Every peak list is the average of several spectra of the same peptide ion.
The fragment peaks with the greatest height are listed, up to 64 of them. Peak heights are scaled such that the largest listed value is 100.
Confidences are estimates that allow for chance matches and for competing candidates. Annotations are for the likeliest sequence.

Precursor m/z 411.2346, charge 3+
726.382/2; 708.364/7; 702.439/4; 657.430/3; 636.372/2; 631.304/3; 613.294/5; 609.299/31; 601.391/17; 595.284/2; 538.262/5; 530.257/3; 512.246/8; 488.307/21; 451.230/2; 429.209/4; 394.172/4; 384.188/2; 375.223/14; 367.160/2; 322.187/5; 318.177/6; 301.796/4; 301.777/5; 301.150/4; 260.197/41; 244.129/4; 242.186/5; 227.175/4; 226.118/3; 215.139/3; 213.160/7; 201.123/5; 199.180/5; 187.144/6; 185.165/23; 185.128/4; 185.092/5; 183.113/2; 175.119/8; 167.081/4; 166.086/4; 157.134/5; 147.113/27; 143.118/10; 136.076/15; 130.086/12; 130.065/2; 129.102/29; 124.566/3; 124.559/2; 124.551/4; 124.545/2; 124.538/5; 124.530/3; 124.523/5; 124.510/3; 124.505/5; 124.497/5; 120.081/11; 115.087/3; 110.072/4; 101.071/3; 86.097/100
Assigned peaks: 147.113 = y(1) +K, 260.197 = y(2) +L, 375.223 = y(3) +D, 488.307 = y(4) +L, 601.391 = y(5) +L, 702.439 = y(6) +T, 244.129 = b(2) +KD, 301.150 = b(3) +G, 429.209 = b(4) +Q, 530.257 = b(5) +T, 631.304 = b(6) +T, 129.102 = y(1)-H2O, 130.086 = y(1)-NH3, 242.186 = y(2)-H2O, 226.118 = b(2)-H2O, 512.246 = b(5)-H2O, 613.294 = b(6)-H2O, 726.382 = b(7)-H2O, 187.144 = int TL-CO, 199.180 = int LL-CO, 215.139 = int TL, 227.175 = int LL, 86.097 = imm. L/I, 101.071 = imm. Q
Potential peptides: {"KDGQTTLLDLK": "99%"}
Modifications: none
Elemental formula: C53H94N14O19
Explained intensity: 59%
Cleavages seen: 9 of 10
Organism: Escherichia coli
Order taken from the database: K1-D2

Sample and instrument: Organism(s): Escherichia coli. Acquired with HCD fragmentation.